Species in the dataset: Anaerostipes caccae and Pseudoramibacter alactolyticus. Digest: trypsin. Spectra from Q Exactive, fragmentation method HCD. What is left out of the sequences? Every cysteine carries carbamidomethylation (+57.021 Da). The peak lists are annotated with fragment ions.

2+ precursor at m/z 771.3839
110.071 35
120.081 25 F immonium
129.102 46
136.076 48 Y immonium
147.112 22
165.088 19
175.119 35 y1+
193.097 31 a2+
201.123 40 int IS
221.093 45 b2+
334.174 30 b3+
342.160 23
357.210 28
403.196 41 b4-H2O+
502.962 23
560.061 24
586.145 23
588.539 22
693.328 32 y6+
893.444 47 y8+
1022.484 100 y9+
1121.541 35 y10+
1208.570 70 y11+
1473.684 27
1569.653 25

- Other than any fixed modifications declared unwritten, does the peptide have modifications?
  None to report.

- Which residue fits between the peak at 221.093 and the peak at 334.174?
  The gap is 113.081, which matches leucine or isoleucine (L/I), residue mass 113.084.

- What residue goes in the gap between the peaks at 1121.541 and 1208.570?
  Measured gap 87.029 versus residue mass 87.032: a match to serine (S).

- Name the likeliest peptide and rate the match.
  GYISVETVNDAAFR - 99%